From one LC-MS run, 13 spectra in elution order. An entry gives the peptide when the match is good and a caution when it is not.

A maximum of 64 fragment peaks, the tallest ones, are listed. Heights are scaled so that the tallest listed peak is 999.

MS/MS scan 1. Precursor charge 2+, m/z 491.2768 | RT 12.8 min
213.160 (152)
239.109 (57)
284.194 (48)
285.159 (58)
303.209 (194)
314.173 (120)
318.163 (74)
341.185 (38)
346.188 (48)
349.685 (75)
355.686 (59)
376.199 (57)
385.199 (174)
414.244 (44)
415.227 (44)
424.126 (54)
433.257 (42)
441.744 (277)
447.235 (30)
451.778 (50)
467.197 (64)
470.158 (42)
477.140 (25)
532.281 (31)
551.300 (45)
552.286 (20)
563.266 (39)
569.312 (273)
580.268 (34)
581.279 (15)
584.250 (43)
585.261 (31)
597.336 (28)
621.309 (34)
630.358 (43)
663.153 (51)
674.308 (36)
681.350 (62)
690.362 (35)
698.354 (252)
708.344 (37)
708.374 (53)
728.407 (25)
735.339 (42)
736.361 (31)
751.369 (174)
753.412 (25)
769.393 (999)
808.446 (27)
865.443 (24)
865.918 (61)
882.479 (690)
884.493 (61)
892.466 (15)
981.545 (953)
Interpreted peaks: {"y6": 769.393, "y6^2+": 385.199, "y7 +L": 882.479, "y7^2+": 441.744, "b2 +VL": 213.160, "b4 +SM(+15.99)": 447.235, "y6-18": 751.369, "y6-18^2+": 376.199, "y7-17": 865.443, "parent": 981.545}
Match: VLSM(+15.99)IFQK (confidence 65%)

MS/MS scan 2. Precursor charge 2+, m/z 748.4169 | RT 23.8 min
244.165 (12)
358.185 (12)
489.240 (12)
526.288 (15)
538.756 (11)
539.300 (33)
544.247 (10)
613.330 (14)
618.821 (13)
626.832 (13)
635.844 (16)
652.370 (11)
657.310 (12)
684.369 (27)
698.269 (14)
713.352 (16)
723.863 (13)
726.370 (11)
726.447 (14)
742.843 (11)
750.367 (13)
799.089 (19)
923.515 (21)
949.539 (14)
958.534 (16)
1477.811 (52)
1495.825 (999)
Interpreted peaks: {"y2 +PK": 244.165, "b5": 539.300, "b6 +L": 652.370, "b8 +RD": 923.515, "b11^2+ +EVT": 626.832, "parent": 1495.825}
Match: RVPADLRDEVTPK (confidence 90%)
Calculated mass: 1494.8154 Da | Error: +2.5 ppm

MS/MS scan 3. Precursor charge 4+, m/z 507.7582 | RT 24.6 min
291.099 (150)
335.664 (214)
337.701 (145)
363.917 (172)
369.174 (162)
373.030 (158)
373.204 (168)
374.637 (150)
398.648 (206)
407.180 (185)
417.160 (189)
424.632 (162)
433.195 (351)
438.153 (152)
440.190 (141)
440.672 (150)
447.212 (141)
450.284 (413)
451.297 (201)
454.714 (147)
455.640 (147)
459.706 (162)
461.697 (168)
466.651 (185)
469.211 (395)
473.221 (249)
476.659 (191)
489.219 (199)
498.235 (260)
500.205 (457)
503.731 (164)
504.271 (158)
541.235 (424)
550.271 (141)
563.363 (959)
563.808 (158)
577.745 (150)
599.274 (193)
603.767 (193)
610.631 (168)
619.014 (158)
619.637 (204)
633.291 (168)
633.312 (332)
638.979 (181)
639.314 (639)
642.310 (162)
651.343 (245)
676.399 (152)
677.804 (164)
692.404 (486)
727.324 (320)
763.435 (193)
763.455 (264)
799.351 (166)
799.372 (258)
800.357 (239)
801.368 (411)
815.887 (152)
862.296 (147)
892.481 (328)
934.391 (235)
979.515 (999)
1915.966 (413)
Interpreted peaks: {"y3 +FKR": 450.284, "y4 +L": 563.363, "y5 +E": 692.404, "y6 +A": 763.455, "y7 +E": 892.481, "y8 +S": 979.515, "y16^3+": 638.979, "b11^2+": 633.291, "b13^3+ +AE": 489.219, "y5-18^2+": 337.701, "y9-17^2+": 550.271, "int(SEAE)": 417.160}
Match: LAEDRTPEHSEAELFKR (confidence 90%)
Calculated mass: 2027.0072 Da | Error: -1.7 ppm

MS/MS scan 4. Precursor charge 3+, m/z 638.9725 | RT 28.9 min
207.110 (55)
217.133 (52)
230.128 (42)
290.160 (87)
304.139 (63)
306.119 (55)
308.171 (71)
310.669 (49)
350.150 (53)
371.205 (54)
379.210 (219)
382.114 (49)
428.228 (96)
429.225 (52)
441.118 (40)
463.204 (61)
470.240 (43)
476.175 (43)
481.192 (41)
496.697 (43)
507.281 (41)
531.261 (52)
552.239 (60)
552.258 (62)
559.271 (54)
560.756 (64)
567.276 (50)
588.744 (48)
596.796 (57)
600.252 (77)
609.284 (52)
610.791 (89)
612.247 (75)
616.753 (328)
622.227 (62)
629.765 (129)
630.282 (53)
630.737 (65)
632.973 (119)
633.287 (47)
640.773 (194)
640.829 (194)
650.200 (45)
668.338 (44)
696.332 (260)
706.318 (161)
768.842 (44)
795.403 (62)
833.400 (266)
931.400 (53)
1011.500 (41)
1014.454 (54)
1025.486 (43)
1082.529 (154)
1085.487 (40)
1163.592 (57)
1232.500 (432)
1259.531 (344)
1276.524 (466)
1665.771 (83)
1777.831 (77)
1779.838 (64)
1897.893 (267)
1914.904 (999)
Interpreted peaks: {"y3 +HSK": 371.205, "y8": 833.400, "y11^2+ +ATD": 560.756, "y14^2+ +WMV": 768.842, "y17 +GLA": 1777.831, "b3 +HGL": 308.171, "b4 +A": 379.210, "b6 +WM": 696.332, "b7 +V": 795.403, "b10 +ATD": 1082.529, "y9-17": 931.400, "y11-17^2+": 552.239, "b3-18": 290.160, "a6": 668.338, "parent-18^3+": 632.973, "parent-17^3+": 633.287, "parent": 1914.904, "int(GLAW)": 428.228}
Match: HGLAWMVATDHGGPNHSK (confidence 90%)
Calculated mass: 1913.8955 Da | Error: +0.1 ppm

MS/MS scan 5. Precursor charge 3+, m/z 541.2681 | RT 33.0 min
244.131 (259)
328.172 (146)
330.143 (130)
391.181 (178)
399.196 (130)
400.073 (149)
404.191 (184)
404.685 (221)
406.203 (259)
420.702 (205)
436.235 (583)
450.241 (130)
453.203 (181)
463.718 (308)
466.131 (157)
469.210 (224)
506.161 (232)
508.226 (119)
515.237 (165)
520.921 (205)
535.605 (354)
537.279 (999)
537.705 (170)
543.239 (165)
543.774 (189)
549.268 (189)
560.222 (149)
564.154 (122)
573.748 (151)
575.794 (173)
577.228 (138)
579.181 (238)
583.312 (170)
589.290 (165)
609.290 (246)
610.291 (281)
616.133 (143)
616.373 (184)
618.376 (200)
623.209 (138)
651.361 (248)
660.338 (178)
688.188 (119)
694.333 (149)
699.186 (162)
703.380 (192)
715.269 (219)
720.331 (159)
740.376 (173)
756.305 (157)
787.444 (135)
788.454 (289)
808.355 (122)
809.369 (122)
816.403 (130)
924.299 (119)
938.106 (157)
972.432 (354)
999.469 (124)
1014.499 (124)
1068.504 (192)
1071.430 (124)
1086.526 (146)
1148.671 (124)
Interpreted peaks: {"y4": 436.235, "y5 +T": 537.279, "y10^2+": 575.794, "b2 +DK": 244.131, "b5 +EVH": 609.290, "b8 +ESF": 972.432, "b6-18": 720.331, "b7-17": 808.355, "b7-18^2+": 404.191, "b7-17^2+": 404.685, "b9-17": 1068.504, "parent-17^3+": 535.605}
Match: DKEVHESFLTFGGR (confidence 90%)
Calculated mass: 1620.7896 Da | Error: -4.4 ppm

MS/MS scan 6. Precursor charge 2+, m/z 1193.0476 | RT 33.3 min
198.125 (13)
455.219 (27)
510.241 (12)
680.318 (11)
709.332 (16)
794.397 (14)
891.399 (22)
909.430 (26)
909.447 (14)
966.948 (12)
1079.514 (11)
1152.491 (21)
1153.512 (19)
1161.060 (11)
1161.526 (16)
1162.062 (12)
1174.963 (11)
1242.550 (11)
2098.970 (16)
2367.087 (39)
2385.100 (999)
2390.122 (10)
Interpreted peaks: {"y4": 510.241, "y7 +AAG": 709.332, "y12": 1152.491, "y21": 2098.970, "b5": 455.219, "b8 +PEL": 794.397, "b9 +D": 909.430, "parent-64^2+": 1161.060, "parent": 2385.100}
Match: QTGPAPELDPQVADDAAAAGM(+15.99)TSR (confidence 90%)
Calculated mass: 2384.0914 Da | Error: -4.5 ppm

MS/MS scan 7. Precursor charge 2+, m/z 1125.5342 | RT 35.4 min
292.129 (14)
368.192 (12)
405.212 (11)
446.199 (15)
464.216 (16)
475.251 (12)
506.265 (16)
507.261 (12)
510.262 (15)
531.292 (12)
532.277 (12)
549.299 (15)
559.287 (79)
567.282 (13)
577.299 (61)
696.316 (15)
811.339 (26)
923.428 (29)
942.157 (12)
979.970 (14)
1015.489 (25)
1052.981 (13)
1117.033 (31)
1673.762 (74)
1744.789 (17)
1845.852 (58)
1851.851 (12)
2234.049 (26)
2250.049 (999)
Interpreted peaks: {"y4": 510.262, "y5 +G": 567.282, "y6 +E": 696.316, "y7 +D": 811.339, "y15": 1673.762, "y16 +A": 1744.789, "y17 +T": 1845.852, "y17^2+": 923.428, "y18^2+ +L": 979.970, "y19^2+ +A": 1015.489, "b3 +GYA": 292.129, "b4 +L": 405.212, "b5 +T": 506.265, "b6 +A": 577.299, "b6-18": 559.287, "b18-18": 1851.851, "a6": 549.299, "parent-17^2+": 1117.033, "parent": 2250.049}
Match: GYALTAPLTEDGHIDEGEYAK (confidence 90%)
Calculated mass: 2249.0488 Da | Error: +2.2 ppm

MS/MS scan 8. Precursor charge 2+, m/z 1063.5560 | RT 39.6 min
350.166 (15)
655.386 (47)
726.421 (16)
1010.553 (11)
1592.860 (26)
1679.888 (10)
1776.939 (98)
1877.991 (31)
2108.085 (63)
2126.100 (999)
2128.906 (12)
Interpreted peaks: {"y7": 655.386, "y8 +A": 726.421, "y10 +FH": 1010.553, "y16": 1592.860, "y17 +S": 1679.888, "y18 +P": 1776.939, "y19 +T": 1877.991, "b3 +TFT": 350.166, "parent": 2126.100}
Match: TFTPSPGVITDFHAPGGLGVR (confidence 90%)
Calculated mass: 2125.0956 Da | Error: +0.9 ppm

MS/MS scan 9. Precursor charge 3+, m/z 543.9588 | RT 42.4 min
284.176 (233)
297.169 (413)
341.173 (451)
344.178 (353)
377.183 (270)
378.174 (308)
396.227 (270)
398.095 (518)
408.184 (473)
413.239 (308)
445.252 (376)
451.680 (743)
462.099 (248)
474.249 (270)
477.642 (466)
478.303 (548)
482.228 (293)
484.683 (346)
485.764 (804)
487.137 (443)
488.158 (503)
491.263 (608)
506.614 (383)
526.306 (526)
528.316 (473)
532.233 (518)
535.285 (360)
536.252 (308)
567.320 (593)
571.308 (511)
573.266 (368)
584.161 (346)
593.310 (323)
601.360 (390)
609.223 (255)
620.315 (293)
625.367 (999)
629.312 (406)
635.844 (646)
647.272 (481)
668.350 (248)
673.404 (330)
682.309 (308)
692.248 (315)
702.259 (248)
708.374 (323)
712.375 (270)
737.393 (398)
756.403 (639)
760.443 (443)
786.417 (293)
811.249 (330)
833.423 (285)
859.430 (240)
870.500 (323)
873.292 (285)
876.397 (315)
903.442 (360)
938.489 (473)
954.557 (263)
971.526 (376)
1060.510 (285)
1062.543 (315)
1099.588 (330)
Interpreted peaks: {"y2 +HK": 284.176, "y4 +IE": 526.306, "y5 +V": 625.367, "y6 +M": 756.403, "y8^2+ +TL": 485.764, "y9 +E": 1099.588}
Match: AFAAGLETLMVIEHK (confidence 90%)
Calculated mass: 1628.8596 Da | Error: -3.1 ppm

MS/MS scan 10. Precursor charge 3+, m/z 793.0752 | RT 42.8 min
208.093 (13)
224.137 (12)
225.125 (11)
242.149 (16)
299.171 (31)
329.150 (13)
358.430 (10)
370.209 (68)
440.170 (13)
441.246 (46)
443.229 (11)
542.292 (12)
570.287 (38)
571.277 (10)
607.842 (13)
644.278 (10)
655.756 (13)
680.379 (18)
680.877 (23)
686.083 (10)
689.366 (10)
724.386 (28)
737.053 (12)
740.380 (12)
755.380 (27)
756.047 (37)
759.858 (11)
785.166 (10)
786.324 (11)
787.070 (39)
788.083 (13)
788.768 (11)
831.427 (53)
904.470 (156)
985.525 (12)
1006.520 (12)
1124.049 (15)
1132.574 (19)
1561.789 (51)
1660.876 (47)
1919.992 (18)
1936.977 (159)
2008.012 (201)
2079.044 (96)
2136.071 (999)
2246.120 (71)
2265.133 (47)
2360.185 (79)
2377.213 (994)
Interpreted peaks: {"y9": 985.525, "y12^2+ +FAR": 680.379, "y14 +DS": 1561.789, "y15 +V": 1660.876, "y16^2+ +F": 904.470, "y17 +E": 1936.977, "y18 +A": 2008.012, "y19 +A": 2079.044, "y20 +G": 2136.071, "y21^2+ +Q": 1132.574, "y21^3+": 755.380, "b2 +LQ": 242.149, "b3 +G": 299.171, "b4 +A": 370.209, "b5 +A": 441.246, "b6 +E": 570.287, "y21-18": 2246.120, "y21-17^2+": 1124.049, "b2-18": 224.137, "b2-17": 225.125, "a6": 542.292, "parent-18^3+": 787.070, "parent": 2377.213, "y12^2+ isotope": 680.877}
Match: LQGAAEFVDSFARPELALSAER (confidence 90%)
Calculated mass: 2376.2074 Da | Error: -1.5 ppm

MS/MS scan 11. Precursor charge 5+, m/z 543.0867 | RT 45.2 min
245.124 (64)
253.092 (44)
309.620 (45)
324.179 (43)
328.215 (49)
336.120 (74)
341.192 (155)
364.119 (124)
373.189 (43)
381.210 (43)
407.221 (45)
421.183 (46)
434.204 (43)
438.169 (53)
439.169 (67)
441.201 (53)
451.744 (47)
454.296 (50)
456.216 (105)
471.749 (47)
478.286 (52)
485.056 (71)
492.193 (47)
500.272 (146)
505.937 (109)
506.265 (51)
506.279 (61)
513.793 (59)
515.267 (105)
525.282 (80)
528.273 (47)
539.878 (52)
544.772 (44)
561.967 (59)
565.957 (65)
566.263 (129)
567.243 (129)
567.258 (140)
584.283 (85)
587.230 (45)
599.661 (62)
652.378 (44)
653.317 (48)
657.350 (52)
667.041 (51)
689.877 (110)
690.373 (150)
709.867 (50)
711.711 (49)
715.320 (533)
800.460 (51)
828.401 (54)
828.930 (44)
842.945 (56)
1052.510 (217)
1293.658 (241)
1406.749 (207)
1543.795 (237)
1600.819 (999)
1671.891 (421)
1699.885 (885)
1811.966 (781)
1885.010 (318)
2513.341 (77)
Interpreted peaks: {"y5": 584.283, "y6 +M": 715.320, "y7 +I": 828.401, "b3 +SRP": 341.192, "b4 +D": 456.216, "b9": 1052.510, "b11 +LQ": 1293.658, "b12 +I": 1406.749, "b13 +H": 1543.795, "b13^3+": 515.267, "b14 +G": 1600.819, "b15 +V": 1699.885, "y5-18": 566.263, "y5-17": 567.258, "a15": 1671.891, "int(DH)": 253.092, "int(IMQ)": 373.189, "int(QDHG)": 438.169, "int(PDLD)": 441.201}
Match: SRPDLDRPDLQIHGVLAIMQDHGK (confidence 90%)
Calculated mass: 2710.3973 Da | Error: -0.1 ppm

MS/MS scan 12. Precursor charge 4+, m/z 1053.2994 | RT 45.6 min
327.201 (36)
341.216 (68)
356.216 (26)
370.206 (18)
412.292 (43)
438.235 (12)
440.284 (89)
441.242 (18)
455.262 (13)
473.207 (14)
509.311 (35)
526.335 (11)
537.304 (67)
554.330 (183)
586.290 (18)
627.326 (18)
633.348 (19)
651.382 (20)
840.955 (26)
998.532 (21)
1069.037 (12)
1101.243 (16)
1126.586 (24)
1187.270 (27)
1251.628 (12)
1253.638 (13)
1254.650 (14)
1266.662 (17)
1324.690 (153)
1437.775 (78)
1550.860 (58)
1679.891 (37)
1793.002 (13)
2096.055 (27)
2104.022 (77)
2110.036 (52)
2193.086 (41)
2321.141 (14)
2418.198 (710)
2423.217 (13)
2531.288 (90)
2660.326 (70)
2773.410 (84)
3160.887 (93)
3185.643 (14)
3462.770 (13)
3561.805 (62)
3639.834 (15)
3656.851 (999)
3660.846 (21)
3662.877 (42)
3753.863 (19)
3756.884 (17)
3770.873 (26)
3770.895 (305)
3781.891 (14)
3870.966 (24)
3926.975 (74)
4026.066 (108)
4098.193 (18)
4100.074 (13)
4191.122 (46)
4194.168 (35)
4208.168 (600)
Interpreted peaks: {"y20": 2193.086, "y21 +Q": 2321.141, "y22 +P": 2418.198, "y23 +I": 2531.288, "y24 +E": 2660.326, "y25 +I": 2773.410, "y31": 3462.770, "y32^3+ +P": 1187.270, "y33 +P": 3656.851, "y34 +N": 3770.895, "y36 +GV": 3926.975, "y37 +V": 4026.066, "b4": 341.216, "b5 +V": 440.284, "b6 +N": 554.330, "b7 +P": 651.382, "b13": 1324.690, "b14 +I": 1437.775, "b15 +I": 1550.860, "b16 +E": 1679.891, "b17 +I": 1793.002, "y33-17": 3639.834, "y34-17": 3753.863, "b6-17": 537.304, "a5": 412.292, "a6": 526.335, "int(AVGV)": 327.201, "int(IIE)": 356.216, "int(VGVN)": 370.206, "int(PPYDL)": 586.290}
Match: IAVGVNPPYDLNAIIEIPQGGEPVKYEIDKESGALMVDR (confidence 90%)
Calculated mass: 4209.1668 Da | Error: +0.4 ppm

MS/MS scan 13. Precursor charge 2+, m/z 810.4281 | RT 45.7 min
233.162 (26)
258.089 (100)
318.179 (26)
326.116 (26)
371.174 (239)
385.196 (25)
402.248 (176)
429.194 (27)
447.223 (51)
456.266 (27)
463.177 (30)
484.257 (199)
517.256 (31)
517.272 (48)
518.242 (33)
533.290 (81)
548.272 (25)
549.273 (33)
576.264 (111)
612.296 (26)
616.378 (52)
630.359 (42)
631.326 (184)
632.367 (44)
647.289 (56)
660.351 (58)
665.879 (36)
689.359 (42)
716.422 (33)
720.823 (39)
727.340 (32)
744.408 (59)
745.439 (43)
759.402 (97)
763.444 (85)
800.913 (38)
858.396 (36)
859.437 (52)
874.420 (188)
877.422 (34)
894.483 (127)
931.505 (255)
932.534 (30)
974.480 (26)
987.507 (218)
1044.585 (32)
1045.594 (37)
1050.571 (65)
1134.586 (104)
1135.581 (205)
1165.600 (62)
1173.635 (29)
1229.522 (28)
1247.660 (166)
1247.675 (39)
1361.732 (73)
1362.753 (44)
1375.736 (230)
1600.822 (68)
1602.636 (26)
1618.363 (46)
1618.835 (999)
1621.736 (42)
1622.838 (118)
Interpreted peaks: {"y5": 533.290, "y6 +V": 632.367, "y7 +L": 745.439, "y9 +GE": 931.505, "y10 +I": 1044.585, "y11 +E": 1173.635, "b3 +LFG": 318.179, "b4 +E": 447.223, "b5 +E": 576.264, "b6 +I": 689.359, "a2": 233.162, "a5": 548.272, "y10 isotope": 1045.594}
Match: LFGEEIGELVEGVTK (confidence 90%)
Calculated mass: 1618.8454 Da | Error: -2.3 ppm

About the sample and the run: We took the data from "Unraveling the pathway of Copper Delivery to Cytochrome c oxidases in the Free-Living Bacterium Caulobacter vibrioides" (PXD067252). Sample organism: Caulobacter vibrioides NA1000. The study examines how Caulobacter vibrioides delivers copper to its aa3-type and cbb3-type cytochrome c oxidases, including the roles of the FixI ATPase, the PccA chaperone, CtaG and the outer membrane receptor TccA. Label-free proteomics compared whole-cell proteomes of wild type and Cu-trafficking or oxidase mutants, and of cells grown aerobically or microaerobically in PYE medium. Washed cell pellets lysed by pressure disruption with 0.01% SDS; FASP with DTT/iodoacetamide and overnight trypsin digestion; nanoElute C18 25 cm nano-LC coupled to timsTOF Pro, DDA-PASEF, Mascot search. Sample conditions: strain: NA1000; material: whole cells. Proteolysis: trypsin. Acquisition was done on timsTOF Pro.